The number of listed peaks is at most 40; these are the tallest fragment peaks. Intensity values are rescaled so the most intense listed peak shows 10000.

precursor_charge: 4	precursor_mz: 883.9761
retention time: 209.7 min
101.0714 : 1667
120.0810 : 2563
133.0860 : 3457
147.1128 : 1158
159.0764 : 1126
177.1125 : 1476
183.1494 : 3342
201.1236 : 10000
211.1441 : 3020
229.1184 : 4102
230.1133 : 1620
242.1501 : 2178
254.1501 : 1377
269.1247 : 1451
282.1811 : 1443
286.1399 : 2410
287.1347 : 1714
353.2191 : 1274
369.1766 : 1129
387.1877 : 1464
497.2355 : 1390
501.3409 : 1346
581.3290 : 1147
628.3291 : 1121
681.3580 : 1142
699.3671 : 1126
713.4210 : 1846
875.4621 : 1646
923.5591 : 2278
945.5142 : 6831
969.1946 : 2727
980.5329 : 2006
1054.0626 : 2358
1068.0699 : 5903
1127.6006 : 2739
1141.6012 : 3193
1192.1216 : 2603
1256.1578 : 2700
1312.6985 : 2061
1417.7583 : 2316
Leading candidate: DLGTQLAPIIQEFFSSEQYRTGKPIPDQLLK
How sure: near certain
Theoretical neutral mass: 3531.8613 Da; Matched intensity: 83%; Bond coverage: 15 of 30; Observed mass: 3531.875 Da; Order not shown by the fragments: D1-L2, Q5-L6, P8-I9, S15-K23, P24-I25, P26-D27, Q28-L30
Assigned peaks:
147.1128,y1
501.3409,y4
713.4210,y6
923.5591,y8
980.5329,y17 2+
1054.0626,y18 2+
1127.6006,y19 2+
1192.1216,y20 2+
1256.1578,y21 2+
1312.6985,y22 2+
875.4621,y22 3+
1417.7583,y24 2+
945.5142,y24 3+
969.1946,y25 3+
229.1184,b2
286.1399,b3
387.1877,b4
628.3291,b6
699.3671,b7
369.1766,b4-H2O
497.2355,b5-H2O
681.3580,b7-H2O
201.1236,a2
159.0764,internal GT
183.1494,internal PI-CO
211.1441,internal PI
230.1133,internal TQ
242.1501,internal QL
269.1247,internal GTQ-H2O
282.1811,internal LAP
287.1347,internal GTQ
581.3290,internal PIIQE
101.0714,imm Q
120.0810,imm F

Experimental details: The analysed material came from Homo sapiens. Recorded for this sample: method: Q Exactive, LC-MS/MS. Digestion was done with trypsin. The experiment used HCD for fragmentation.